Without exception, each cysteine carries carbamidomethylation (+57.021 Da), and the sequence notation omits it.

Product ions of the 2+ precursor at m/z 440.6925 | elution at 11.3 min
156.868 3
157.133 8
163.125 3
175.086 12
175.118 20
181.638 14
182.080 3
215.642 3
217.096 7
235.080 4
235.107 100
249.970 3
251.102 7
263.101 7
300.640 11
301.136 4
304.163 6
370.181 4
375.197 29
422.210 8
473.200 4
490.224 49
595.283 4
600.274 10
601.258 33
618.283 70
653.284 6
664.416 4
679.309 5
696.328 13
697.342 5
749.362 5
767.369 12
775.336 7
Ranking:
#1 DFQDAER, very strong
Formula: C36H53N11O15
Calculated monoisotopic mass: 879.3723 Da
Precursor mass error: -2.1 ppm
Share of listed intensity explained: 70%
Bond coverage: 5 of 6
Protein: Low-affinity phosphate transporter PHO91 (PHO91, P27514)
Residues: 327-333
Organism: Saccharomyces cerevisiae
Cleavage: one end was not made by the enzyme
Order not fixed by the main ion series: D1-F2
What each peak is:
175.118 → y1
235.107 → a2
263.101 → b2
300.640 → y5-H2O 2+
304.163 → y2
375.197 → y3
473.200 → y4-NH3
490.224 → y4
600.274 → y5-H2O
601.258 → y5-NH3
618.283 → y5

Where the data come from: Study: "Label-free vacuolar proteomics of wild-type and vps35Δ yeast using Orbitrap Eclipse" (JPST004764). The analysed material came from Saccharomyces cerevisiae. Sample details: strain: BY4741; material: isolated vacuoles; genotype: wild type; time: stationary phase. Cleaved with trypsin. Peptides were fragmented with HCD and the spectra were recorded on Orbitrap Eclipse.